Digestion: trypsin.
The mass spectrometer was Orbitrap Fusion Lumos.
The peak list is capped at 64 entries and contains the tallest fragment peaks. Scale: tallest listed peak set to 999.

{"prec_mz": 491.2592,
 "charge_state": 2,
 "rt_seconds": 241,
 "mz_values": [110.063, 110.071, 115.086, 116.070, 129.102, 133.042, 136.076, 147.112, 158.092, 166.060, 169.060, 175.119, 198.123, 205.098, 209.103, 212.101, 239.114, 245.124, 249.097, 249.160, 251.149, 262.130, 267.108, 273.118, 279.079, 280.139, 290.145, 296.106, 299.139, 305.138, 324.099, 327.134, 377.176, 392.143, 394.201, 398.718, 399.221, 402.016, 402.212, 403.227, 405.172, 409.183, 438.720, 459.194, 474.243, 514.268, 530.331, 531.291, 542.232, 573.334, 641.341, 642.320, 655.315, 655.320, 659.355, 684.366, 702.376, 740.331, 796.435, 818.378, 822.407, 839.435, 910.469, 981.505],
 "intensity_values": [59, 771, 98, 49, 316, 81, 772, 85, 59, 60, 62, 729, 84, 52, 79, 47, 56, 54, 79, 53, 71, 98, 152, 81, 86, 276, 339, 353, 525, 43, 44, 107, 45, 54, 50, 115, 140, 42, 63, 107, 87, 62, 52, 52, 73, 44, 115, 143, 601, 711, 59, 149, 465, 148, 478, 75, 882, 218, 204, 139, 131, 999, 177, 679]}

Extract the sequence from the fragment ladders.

With a charge of 2+, the precursor at m/z 491.2592 amounts to 980.504 Da as a neutral molecule.

Here is the y series, read from the C-terminus and starting from water plus a proton (19.018):
y1 175.119: +156.101 = R
y2 290.145: +115.026 = D
y3 403.227: +113.082 = L/I
y5 573.334: +170.107 = possibly A + V, or G + L/I (order not shown)
y6 702.376: +129.042 = E
y7 839.435: +137.059 = H
y8 910.469: +71.034 = A
Whole peptide (MH+) minus the last y ion: 71.04 = A

b ions, from the N-terminus, starting at a proton (1.007):
b(n) 280.139: +279.132 = a gap of unknown composition
b(n) 409.183: +129.044 = E

The steps fix AAHE[170.107 Da]LDR, where a mass stands for residues that they leave open. Any L could be I.

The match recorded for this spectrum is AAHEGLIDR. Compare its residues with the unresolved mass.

The gap of 170.107 is GL, calculated 170.106.
Its calculated mass is 980.504 Da, and the precursor gives 980.504.

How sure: 99%
Labelled peaks:
839.435 → y7
702.376 → y6
110.071 → imm H
175.119 → y1
573.334 → y5
981.505 → precursor
290.145 → y2
280.139 → b3
910.469 → y8
267.108 → int. HE
399.221 → int. GLID
822.407 → y7-17
403.227 → y3
262.130 → b3-18
115.086 → a2
273.118 → y2-17
249.097 → int. HE-18
209.103 → int. AH
684.366 → y6-18
409.183 → b4
158.092 → y1-17
239.114 → int. HE-28